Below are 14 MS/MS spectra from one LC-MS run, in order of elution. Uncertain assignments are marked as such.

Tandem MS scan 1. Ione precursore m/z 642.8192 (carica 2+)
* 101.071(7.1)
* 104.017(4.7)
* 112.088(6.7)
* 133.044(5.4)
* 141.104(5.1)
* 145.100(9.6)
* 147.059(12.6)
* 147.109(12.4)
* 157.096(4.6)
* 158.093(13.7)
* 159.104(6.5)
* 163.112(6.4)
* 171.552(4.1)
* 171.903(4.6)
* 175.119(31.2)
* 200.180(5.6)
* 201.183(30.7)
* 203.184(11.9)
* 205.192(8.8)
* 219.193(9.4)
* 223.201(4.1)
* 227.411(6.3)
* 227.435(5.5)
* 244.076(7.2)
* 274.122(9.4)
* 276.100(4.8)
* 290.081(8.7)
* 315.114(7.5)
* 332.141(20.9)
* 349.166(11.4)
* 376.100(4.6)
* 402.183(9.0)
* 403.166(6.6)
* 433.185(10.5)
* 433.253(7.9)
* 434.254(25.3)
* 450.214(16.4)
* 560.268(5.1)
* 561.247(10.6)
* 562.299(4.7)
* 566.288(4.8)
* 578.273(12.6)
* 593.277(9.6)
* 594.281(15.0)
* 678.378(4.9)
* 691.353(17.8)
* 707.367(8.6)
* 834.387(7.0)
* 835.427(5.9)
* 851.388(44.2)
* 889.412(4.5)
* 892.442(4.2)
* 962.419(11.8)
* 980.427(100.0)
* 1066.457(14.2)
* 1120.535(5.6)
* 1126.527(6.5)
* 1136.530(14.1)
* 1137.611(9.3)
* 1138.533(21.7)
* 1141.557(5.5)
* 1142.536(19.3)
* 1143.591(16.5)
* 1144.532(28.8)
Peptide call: [iTRAQ8plex]-EC[Carbamidomethyl]LQTC[Propionamide]R
Estimated probability: 0.90
Explained peaks: 101.071 -> immonium Q | 112.088 -> immonium R-NH3 | 133.044 -> immonium C(cam) | 158.093 -> y1-NH3 | 175.119 -> y1 | 332.141 -> y2-NH3 | 349.166 -> y2 | 402.183 -> internal C[Carbamidomethyl]LQ | 433.185 -> y3-NH3 | 434.254 -> b1 | 450.214 -> y3 | 560.268 -> y4-H2O | 561.247 -> y4-NH3 | 566.288 -> a2 | 578.273 -> y4 | 594.281 -> b2 | 691.353 -> y5 | 707.367 -> b3 | 835.427 -> b4 | 851.388 -> y6

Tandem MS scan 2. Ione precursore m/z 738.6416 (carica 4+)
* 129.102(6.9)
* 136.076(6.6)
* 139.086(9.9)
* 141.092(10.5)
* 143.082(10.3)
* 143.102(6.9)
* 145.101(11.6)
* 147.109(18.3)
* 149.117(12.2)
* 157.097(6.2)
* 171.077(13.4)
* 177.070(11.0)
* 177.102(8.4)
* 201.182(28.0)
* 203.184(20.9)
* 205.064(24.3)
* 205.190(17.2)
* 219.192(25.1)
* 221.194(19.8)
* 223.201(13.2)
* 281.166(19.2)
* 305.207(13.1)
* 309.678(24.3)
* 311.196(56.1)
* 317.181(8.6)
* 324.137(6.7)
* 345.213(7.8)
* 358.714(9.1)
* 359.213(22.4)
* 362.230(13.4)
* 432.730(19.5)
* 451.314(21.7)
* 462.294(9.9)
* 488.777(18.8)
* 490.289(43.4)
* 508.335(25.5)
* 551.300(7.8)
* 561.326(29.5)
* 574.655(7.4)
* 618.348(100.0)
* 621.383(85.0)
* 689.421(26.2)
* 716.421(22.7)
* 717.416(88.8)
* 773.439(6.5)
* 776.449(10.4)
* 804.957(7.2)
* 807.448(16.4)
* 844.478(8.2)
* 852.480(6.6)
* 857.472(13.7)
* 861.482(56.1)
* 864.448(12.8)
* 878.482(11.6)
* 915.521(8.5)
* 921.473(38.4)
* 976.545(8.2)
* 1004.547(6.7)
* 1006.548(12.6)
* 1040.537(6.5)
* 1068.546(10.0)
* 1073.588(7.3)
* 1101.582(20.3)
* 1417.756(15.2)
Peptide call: [iTRAQ8plex]-QGAGVVTVTC[Carbamidomethyl]TWWPGLWVAAGSGQR selected as M+3
Estimated probability: 0.55
Explained peaks: 462.294 -> a2 | 490.289 -> b2 | 561.326 -> b3 | 618.348 -> b4 | 689.421 -> a5 | 717.416 -> b5 | 1101.582 -> y11

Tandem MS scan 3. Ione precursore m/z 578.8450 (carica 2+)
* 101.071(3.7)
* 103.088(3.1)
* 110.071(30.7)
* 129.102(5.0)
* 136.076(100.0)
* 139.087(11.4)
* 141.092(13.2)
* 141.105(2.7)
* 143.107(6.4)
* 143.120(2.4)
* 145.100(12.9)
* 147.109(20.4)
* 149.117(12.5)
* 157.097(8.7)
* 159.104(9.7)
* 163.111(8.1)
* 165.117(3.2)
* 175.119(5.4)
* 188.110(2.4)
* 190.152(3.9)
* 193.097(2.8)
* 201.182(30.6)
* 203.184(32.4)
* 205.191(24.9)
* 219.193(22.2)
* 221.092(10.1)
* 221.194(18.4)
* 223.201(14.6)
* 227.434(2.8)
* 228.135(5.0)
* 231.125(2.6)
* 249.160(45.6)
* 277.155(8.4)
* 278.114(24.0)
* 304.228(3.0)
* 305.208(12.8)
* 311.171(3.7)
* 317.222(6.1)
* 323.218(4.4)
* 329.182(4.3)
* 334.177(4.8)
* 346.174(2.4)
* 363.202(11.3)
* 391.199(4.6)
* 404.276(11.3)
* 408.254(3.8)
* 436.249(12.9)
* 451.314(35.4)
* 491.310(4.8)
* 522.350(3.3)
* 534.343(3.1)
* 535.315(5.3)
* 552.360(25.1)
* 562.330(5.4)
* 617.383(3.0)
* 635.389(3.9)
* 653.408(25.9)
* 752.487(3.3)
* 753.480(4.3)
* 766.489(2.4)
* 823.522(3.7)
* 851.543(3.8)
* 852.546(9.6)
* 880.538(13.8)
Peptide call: IYGGLTTK[iTRAQ8plex]
Estimated probability: 0.99
Explained peaks: 136.076 -> immonium Y | 228.135 -> internal GGL | 249.160 -> a2 | 277.155 -> b2 | 278.114 -> internal YGG | 329.182 -> internal GGLT | 334.177 -> b3 | 363.202 -> a4 | 391.199 -> b4 | 451.314 -> y1 | 552.360 -> y2 | 653.408 -> y3 | 766.489 -> y4 | 823.522 -> y5 | 880.538 -> y6

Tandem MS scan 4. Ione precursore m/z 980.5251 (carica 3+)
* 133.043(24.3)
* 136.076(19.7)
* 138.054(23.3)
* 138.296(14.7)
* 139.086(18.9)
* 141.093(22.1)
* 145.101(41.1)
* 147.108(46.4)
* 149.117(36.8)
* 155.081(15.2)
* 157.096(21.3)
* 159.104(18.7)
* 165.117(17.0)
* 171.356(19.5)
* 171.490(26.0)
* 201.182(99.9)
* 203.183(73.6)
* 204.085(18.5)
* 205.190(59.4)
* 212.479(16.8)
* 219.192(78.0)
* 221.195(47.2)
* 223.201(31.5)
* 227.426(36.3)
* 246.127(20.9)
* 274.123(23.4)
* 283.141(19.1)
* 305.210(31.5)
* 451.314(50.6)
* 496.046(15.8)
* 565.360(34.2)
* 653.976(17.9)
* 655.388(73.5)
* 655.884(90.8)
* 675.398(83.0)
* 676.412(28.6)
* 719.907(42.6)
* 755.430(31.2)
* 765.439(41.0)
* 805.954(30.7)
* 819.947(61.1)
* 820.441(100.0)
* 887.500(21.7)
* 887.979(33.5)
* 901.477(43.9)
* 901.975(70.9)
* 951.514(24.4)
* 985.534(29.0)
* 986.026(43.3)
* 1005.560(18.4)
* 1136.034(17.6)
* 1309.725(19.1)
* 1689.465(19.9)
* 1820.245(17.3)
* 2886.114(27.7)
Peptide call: [iTRAQ8plex]-RVDK[iTRAQ8plex]SDEAEYVC[Carbamidomethyl]IAENK[iTRAQ8plex] selected as M+1
Estimated probability: 0.99
Explained peaks: 133.043 -> immonium C(cam) | 136.076 -> immonium Y | 305.210 -> whole tag | 451.314 -> y1 | 565.360 -> y2 | 655.388 -> b6(2+) | 655.884 -> b6(2+) isotope | 719.907 -> b7(2+) | 755.430 -> b8(2+) | 765.439 -> y4 | 819.947 -> b9(2+) | 901.477 -> b10(2+) | 901.975 -> b10(2+) isotope

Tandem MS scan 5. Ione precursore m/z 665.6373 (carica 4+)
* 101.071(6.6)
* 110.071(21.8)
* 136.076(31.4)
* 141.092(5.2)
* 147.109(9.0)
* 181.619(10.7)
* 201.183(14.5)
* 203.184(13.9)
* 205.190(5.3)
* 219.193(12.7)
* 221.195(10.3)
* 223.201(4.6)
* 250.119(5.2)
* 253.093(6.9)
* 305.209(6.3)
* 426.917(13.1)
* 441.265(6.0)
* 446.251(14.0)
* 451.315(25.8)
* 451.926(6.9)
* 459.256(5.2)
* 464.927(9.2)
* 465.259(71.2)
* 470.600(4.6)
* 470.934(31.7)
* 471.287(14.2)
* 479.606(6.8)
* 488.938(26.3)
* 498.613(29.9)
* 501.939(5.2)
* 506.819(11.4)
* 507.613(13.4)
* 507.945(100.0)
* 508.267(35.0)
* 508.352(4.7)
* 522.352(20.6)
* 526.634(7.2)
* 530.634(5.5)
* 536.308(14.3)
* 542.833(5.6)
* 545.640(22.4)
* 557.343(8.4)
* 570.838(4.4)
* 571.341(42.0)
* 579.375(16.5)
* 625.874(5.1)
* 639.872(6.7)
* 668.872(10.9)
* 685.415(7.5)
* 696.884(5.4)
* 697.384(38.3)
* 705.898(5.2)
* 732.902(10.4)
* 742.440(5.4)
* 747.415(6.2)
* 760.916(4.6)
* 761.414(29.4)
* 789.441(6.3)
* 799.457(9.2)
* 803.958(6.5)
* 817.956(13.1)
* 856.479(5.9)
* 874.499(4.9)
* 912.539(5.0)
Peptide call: [iTRAQ8plex]-FK[iTRAQ8plex]AE[Carbamidomethyl]HDQLLLNYAK[iTRAQ8plex]
Estimated probability: 0.45
Next best: [iTRAQ8plex]-FK[iTRAQ8plex]AEH[Carbamidomethyl]DQLLLNYAK[iTRAQ8plex] - 0.20
Localization is not certain.
Explained peaks for the leading candidate: 101.071 -> immonium Q | 110.071 -> immonium H | 136.076 -> immonium Y | 253.093 -> internal HD | 305.209 -> whole tag | 426.917 -> b5(3+) | 451.315 -> y1 | 465.259 -> b6(3+) | 507.945 -> b7(3+) | 522.352 -> y2 | 545.640 -> b8(3+) | 571.341 -> b4(2+) | 639.872 -> b5(2+) | 685.415 -> y3 | 697.384 -> b6(2+) | 761.414 -> b7(2+) | 799.457 -> y4 | 817.956 -> b8(2+) | 874.499 -> b9(2+) | 912.539 -> y5

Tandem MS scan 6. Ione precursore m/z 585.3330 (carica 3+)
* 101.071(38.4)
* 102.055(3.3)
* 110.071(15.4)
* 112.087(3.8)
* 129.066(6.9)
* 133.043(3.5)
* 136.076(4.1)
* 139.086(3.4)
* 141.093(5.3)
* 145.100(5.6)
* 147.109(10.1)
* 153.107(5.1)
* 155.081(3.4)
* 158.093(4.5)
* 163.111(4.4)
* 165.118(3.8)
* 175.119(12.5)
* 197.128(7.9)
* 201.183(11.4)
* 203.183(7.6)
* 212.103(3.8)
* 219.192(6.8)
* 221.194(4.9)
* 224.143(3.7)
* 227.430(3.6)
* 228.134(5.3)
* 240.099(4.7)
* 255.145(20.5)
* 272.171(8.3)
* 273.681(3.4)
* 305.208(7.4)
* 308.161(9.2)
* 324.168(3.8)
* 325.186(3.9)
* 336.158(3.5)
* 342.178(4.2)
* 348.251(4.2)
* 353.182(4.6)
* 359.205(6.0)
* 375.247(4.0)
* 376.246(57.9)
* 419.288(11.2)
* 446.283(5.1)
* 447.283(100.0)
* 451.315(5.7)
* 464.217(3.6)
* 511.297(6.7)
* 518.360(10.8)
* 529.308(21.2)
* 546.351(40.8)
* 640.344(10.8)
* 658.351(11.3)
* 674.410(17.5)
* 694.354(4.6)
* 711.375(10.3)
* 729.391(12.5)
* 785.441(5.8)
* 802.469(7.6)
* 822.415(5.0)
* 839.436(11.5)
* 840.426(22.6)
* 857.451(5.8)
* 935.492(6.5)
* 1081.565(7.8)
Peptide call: no reliable match

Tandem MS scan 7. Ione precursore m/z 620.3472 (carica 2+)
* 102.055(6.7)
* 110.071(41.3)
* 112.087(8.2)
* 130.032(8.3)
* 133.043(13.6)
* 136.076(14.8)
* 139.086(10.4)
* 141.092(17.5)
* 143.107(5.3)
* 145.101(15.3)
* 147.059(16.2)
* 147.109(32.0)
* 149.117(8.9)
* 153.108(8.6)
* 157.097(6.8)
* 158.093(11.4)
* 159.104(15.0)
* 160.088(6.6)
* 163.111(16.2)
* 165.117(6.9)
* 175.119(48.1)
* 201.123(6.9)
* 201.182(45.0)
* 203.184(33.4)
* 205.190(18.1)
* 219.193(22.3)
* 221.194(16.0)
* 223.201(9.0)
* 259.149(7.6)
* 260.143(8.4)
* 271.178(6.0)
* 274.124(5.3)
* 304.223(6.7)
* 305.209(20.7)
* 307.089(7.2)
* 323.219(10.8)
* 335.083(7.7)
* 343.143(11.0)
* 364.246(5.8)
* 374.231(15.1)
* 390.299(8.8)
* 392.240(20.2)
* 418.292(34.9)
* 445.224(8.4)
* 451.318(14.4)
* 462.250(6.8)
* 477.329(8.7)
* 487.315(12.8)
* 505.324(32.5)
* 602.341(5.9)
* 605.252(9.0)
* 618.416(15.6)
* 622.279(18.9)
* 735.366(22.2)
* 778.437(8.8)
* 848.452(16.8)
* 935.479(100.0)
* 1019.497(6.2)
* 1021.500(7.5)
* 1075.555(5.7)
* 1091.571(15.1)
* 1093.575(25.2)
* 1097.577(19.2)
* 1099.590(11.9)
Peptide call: [iTRAQ8plex]-SILC[Carbamidomethyl]C[Propionamide]LR
Estimated probability: 0.75
Explained peaks: 112.087 -> immonium R-NH3 | 133.043 -> immonium C(cam) | 158.093 -> y1-NH3 | 175.119 -> y1 | 271.178 -> y2-NH3 | 364.246 -> a1 | 392.240 -> b1 | 445.224 -> y3-NH3 | 462.250 -> y3 | 477.329 -> a2 | 487.315 -> b2-H2O | 505.324 -> b2 | 605.252 -> y4-NH3 | 618.416 -> b3 | 622.279 -> y4 | 735.366 -> y5 | 778.437 -> b4 | 848.452 -> y6

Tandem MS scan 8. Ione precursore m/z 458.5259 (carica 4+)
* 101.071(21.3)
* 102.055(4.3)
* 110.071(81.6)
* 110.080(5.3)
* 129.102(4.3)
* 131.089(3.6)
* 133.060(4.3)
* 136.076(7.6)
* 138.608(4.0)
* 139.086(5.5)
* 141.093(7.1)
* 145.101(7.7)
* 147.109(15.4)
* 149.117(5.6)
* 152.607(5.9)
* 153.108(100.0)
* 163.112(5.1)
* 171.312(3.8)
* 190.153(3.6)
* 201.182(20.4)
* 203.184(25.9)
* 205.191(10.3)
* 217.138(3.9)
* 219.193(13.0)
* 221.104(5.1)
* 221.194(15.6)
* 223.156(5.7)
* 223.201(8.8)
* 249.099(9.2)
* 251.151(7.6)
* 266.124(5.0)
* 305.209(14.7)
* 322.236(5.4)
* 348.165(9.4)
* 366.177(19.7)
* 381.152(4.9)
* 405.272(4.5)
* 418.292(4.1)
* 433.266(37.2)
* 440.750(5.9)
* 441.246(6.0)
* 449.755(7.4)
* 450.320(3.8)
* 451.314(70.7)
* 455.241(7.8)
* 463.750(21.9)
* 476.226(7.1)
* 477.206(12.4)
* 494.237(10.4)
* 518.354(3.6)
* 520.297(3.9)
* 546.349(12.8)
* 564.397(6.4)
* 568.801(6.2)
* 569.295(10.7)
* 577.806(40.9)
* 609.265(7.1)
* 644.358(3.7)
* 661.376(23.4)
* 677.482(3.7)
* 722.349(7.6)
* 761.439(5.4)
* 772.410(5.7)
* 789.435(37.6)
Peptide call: [iTRAQ8plex]-QLN[Deamidated]QHLDLLK[iTRAQ8plex]
Estimated probability: 0.99
Explained peaks: 101.071 -> immonium Q | 110.071 -> immonium H | 266.124 -> internal QH | 305.209 -> whole tag | 366.177 -> internal HLD | 405.272 -> a1 | 433.266 -> b1 | 451.314 -> y1 | 455.241 -> b5-NH3(2+) | 463.750 -> b5(2+) | 518.354 -> a2 | 520.297 -> b6(2+) | 546.349 -> b2 | 564.397 -> y2 | 568.801 -> b7-H2O(2+) | 569.295 -> b7-NH3(2+) | 577.806 -> b7(2+) | 644.358 -> b3-NH3 | 661.376 -> b3 | 677.482 -> y3 | 761.439 -> a4 | 772.410 -> b4-NH3 | 789.435 -> b4

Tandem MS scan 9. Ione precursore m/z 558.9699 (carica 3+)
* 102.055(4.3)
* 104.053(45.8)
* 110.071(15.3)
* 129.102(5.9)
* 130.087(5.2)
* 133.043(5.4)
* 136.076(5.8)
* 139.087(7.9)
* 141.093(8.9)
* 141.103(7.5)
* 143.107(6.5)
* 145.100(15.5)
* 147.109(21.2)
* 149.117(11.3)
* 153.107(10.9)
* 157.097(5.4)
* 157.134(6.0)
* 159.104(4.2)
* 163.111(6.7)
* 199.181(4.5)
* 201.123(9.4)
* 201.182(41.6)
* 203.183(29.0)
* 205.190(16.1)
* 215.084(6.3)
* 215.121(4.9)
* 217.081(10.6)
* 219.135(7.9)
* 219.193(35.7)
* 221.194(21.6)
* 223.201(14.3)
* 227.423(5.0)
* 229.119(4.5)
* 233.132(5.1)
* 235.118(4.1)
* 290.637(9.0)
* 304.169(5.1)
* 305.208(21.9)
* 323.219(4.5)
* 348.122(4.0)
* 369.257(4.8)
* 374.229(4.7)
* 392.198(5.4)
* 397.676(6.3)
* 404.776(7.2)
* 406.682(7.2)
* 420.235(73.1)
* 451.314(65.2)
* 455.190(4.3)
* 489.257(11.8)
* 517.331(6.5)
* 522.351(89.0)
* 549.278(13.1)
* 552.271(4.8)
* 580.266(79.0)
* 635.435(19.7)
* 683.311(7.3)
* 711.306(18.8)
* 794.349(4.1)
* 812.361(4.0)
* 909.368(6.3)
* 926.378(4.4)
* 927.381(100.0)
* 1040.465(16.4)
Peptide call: [iTRAQ8plex]-N[Deamidated]C[Carbamidomethyl]MTDLLAK[iTRAQ8plex]
Estimated probability: 0.99
Explained peaks: 104.053 -> immonium M | 133.043 -> immonium C(cam) | 201.123 -> internal DL-CO | 217.081 -> internal TD | 229.119 -> internal DL | 305.208 -> whole tag | 348.122 -> internal MTD | 420.235 -> b1 | 451.314 -> y1 | 522.351 -> y2 | 552.271 -> a2 | 580.266 -> b2 | 635.435 -> y3 | 683.311 -> a3 | 711.306 -> b3 | 794.349 -> b4-H2O | 812.361 -> b4 | 909.368 -> b5-H2O | 927.381 -> b5 | 1040.465 -> b6

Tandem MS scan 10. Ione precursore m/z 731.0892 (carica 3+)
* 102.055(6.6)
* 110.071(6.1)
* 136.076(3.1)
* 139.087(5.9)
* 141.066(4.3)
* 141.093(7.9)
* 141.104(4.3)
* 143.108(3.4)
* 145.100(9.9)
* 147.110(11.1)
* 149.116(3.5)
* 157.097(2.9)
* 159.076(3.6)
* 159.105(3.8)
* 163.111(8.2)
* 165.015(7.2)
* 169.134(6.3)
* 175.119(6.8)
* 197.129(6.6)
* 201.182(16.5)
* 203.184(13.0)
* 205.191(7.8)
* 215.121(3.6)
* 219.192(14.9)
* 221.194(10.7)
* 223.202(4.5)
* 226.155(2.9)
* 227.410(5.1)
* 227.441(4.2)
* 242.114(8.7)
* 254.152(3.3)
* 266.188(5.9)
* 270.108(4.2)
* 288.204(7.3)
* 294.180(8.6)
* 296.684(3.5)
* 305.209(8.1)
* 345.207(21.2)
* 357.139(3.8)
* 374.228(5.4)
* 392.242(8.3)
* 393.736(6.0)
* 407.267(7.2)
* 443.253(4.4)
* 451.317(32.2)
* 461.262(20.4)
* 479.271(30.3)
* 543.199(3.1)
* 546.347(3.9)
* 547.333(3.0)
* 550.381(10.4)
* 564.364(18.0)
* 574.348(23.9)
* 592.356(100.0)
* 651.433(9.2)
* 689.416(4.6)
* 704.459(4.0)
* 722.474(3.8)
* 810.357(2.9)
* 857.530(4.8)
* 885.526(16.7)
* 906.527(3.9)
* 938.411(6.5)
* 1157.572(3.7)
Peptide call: [iTRAQ8plex]-SSLPVSTERHLEVK[iTRAQ8plex] selected as M+1
Estimated probability: 0.70
Explained peaks: 102.055 -> immonium E | 110.071 -> immonium H | 305.209 -> whole tag | 392.242 -> b1 | 451.317 -> y1 | 461.262 -> b2-H2O | 479.271 -> b2 | 550.381 -> y2 | 564.364 -> a3 | 574.348 -> b3-H2O | 592.356 -> b3 | 689.416 -> b4

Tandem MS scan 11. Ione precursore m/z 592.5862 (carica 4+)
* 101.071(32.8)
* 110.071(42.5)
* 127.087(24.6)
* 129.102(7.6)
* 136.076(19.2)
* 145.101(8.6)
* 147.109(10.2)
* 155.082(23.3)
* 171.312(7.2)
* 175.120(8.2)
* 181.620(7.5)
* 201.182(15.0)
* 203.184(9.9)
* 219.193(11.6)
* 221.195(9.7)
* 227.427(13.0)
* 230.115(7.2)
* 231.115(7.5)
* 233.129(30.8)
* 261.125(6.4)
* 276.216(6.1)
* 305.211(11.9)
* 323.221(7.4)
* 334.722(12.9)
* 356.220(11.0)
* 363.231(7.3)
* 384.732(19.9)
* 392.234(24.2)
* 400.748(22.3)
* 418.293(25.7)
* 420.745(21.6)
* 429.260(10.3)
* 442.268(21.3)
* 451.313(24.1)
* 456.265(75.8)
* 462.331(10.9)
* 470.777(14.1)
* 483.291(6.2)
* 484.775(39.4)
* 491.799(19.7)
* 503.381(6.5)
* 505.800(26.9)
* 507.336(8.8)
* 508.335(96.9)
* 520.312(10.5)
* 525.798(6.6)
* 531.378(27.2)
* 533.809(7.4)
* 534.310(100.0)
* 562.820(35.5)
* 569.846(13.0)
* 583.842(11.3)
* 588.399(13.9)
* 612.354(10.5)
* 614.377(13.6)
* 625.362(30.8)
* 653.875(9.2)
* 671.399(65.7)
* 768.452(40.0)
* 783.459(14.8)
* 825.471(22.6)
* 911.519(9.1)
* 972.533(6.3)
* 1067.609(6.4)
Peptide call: not identified

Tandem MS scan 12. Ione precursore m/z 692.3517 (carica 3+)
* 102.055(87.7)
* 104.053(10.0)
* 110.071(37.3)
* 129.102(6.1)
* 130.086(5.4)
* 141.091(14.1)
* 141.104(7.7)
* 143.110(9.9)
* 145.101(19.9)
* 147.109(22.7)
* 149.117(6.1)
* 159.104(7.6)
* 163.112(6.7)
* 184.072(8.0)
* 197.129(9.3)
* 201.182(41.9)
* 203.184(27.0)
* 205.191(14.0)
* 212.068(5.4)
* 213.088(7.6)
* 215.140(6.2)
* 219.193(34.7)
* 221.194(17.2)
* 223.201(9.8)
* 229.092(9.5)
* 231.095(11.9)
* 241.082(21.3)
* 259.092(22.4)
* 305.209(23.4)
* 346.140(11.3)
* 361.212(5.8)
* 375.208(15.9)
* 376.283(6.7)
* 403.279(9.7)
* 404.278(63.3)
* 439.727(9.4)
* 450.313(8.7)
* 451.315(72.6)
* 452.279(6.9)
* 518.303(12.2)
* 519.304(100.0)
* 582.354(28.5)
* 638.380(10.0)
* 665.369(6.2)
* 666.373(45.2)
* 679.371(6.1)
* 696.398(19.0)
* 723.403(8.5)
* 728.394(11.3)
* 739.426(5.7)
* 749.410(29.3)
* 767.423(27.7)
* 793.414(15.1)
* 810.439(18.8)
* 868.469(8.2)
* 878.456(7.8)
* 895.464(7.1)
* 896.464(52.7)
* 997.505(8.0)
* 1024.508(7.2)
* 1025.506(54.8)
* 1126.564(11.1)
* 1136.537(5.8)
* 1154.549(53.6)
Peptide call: no peptide assigned

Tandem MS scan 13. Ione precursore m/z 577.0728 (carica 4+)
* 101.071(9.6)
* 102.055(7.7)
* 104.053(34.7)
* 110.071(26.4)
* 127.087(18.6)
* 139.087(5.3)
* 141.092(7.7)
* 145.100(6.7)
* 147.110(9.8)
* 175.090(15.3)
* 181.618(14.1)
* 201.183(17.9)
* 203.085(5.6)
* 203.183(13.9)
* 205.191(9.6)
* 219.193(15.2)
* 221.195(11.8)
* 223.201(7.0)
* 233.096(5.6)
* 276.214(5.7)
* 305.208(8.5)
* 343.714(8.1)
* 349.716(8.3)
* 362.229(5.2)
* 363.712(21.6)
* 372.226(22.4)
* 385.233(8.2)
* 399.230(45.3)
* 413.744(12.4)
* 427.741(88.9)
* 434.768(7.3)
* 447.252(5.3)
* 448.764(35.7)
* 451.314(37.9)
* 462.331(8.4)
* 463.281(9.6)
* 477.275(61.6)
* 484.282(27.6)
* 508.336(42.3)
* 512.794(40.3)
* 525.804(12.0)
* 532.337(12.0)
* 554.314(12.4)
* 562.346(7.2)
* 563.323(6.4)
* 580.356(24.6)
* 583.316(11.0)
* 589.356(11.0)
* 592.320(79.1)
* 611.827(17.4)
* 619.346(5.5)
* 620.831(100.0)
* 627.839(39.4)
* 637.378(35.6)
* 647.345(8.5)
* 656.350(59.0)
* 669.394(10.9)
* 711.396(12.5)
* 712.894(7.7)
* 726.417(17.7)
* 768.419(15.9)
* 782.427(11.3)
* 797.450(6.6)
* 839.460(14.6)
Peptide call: [iTRAQ8plex]-GLGH[Carbamidomethyl]QVATDALVAMEK[iTRAQ8plex]
Estimated probability: 0.35
Next best: [iTRAQ8plex]-GLGHQVATDALVAM[Carbamidomethyl]EK[iTRAQ8plex] - 0.20; [iTRAQ8plex]-GLGHQVATD[Carbamidomethyl]ALVAMEK[iTRAQ8plex] - 0.05
Localization is not certain.
Explained peaks for the leading candidate: 101.071 -> immonium Q | 102.055 -> immonium E | 104.053 -> immonium M | 110.071 -> immonium H | 175.090 -> internal AM-CO | 203.085 -> internal AM | 362.229 -> b1 | 363.712 -> b4(2+) | 427.741 -> b5(2+) | 451.314 -> y1 | 477.275 -> b6(2+) | 512.794 -> b7(2+) | 532.337 -> b3 | 554.314 -> b8-H2O(2+) | 562.346 -> y2-H2O | 563.323 -> b8(2+) | 580.356 -> y2 | 611.827 -> b9-H2O(2+) | 620.831 -> b9(2+) | 647.345 -> b10-H2O(2+) | 656.350 -> b10(2+) | 711.396 -> y3 | 712.894 -> b11(2+) | 726.417 -> b4 | 782.427 -> y4

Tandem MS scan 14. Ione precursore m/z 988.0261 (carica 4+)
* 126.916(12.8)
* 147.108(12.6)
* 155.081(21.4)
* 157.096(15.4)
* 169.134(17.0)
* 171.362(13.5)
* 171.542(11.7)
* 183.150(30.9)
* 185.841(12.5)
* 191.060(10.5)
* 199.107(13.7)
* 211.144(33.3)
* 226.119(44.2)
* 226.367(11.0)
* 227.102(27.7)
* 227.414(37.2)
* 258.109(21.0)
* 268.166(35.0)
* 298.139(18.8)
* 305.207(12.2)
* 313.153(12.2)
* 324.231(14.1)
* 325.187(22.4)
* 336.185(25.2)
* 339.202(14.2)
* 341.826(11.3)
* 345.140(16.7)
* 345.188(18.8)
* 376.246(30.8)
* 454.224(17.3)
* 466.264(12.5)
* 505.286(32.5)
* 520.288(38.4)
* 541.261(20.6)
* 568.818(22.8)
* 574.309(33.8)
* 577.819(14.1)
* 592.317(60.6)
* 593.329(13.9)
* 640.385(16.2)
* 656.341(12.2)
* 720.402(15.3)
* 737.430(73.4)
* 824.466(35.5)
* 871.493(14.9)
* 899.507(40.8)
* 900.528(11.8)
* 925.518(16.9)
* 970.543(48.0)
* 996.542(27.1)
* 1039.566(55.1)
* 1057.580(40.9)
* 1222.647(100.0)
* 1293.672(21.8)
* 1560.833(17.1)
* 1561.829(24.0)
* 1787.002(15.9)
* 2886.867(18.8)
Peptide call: [iTRAQ8plex]-AESPPLASPLLN[Deamidated]GAPVQESPQPGLAPEATSPPASPLR
Estimated probability: 0.65
Next best: [iTRAQ8plex]-AESPPLASPLLNGAPVQESPQPGLAPEATSPPASPLR selected as M+1 - 0.20
Deamidation and a 13C precursor both add about 1 Da.
Explained peaks for the leading candidate: 155.081 -> internal PG | 183.150 -> internal PL-CO | 199.107 -> internal PE-CO | 211.144 -> internal PL | 226.119 -> internal PQ | 227.102 -> internal PE | 258.109 -> internal QE | 268.166 -> internal APV | 298.139 -> internal APE | 325.187 -> internal PVQ | 339.202 -> internal PGLA | 345.140 -> internal QES | 376.246 -> b1 | 454.224 -> internal PVQE | 466.264 -> internal PPLAS | 505.286 -> b2 | 541.261 -> internal PVQES | 574.309 -> b3-H2O | 592.317 -> b3 | 640.385 -> y6 | 720.402 -> y7-NH3 | 737.430 -> y7 | 824.466 -> y8 | 899.507 -> b6 | 925.518 -> y9 | 970.543 -> b7 | 996.542 -> y10 | 1039.566 -> b8-H2O | 1057.580 -> b8 | 1222.647 -> y12 | 1293.672 -> y13 | 1560.833 -> y16 | 1561.829 -> y16 isotope

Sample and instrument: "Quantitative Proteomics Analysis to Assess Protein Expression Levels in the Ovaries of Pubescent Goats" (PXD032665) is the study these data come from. Taxonomy: Capra hircus. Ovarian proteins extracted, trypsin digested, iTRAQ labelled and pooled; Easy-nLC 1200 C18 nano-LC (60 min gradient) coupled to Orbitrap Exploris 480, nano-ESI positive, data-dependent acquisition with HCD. The sample: strain: Anhui white goat; material: ovary; itraq mix: prepubertal and pubertal ovaries. Digestion of the proteins employed trypsin.